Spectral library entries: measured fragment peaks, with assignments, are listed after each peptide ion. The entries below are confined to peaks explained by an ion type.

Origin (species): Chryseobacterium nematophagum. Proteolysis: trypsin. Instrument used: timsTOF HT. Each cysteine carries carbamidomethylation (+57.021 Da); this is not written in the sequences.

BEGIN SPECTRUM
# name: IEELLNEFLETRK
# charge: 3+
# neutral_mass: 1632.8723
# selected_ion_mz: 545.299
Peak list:
215.140 = 9 (a2+); 243.134 = 13 (b2+); 259.091 = 7 (internal EE); 372.175 = 22 (b3+); 404.265 = 18 (y3+);
533.307 = 25 (y4+); 628.370 = 6 (y5-H2O+); 631.860 = 33 (y10++); 646.388 = 51 (y5+); 793.461 = 97 (y6+);
841.430 = 17 (b7+); 905.485 = 7 (y7-NH3+); 922.496 = 27 (y7+); 1036.542 = 51 (y8+); 1149.624 = 26 (y9+);
1262.718 = 36 (y10+); 1373.741 = 34 (y11-H2O+); 1391.756 = 75 (y11+); 1502.784 = 36 (y12-H2O+); 1520.796 = 100 (y12+)
END SPECTRUM
Conf.: very strong, 99%

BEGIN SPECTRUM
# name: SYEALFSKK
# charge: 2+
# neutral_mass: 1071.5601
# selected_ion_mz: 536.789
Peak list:
223.110 = 15 (a2+); 251.106 = 5 (b2+); 344.229 = 5 (y3-H2O+); 362.239 = 11 (y3+); 363.206 = 5 (internal FSK);
380.145 = 8 (b3+); 451.184 = 13 (b4+); 509.309 = 31 (y4+); 527.788 = 14 (p-H2O++); 622.389 = 23 (y5+);
693.430 = 63 (y6+); 804.453 = 15 (y7-H2O+); 822.469 = 100 (y7+); 985.540 = 19 (y8+)
END SPECTRUM
Conf.: very strong, 99%